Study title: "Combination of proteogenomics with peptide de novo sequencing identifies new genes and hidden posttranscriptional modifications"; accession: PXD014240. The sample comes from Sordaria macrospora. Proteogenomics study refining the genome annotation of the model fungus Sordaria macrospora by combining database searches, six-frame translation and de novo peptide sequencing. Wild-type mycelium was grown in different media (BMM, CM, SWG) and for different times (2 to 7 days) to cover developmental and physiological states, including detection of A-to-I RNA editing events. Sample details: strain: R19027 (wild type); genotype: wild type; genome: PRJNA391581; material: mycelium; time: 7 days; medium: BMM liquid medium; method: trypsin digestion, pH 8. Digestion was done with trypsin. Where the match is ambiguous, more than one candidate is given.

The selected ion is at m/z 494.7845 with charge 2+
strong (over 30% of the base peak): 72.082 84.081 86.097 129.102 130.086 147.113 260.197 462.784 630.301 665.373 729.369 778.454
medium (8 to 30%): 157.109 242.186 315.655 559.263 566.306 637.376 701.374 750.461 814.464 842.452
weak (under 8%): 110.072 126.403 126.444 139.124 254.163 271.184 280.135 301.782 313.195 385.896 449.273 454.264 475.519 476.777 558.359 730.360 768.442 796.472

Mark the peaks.
147.113,y(1) +K
260.197,y(2) +I
254.163,b(2) +RP
559.263,b(5) +SM[+15.9949]A
280.135,b(5)^2
630.301,b(6) +A
315.655,b(6)^2
729.369,b(7) +V
842.452,b(8) +I
129.102,y(1)-H2O
130.086,y(1)-NH3
242.186,y(2)-H2O
566.306,b(6)-CH4SO
665.373,b(7)-CH4SO
778.454,b(8)-CH4SO
313.195,a(3)
701.374,a(7)
462.784,prec-CH4SO^2
72.082,Imm-V
84.081,Imm-K-NH3
86.097,Imm-L/I

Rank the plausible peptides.
RPSM[+15.9949]AAVIK
Conf.: very high
Other possibilities: none in contention